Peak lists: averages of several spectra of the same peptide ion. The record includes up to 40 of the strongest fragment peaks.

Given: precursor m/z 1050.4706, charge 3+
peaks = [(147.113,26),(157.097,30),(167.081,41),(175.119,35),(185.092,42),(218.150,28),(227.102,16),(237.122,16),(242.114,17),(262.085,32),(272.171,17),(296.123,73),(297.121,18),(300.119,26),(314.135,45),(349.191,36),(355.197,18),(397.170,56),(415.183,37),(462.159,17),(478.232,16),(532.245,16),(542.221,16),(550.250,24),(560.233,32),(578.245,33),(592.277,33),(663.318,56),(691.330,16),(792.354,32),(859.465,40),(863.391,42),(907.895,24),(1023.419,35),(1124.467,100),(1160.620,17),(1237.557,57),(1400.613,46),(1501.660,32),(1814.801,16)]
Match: TC[+57.0215]EVAC[+57.0215]VVSHQEN[+0.9840]QDC[+57.0215]ASLTPETFLPR (0.60)
Labelled peaks: 175.119 -> y1, 272.171 -> y2, 859.465 -> y7, 1160.620 -> y10, 262.085 -> b2

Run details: The sample was taken from Escherichia coli. Peptide fragmentation: HCD.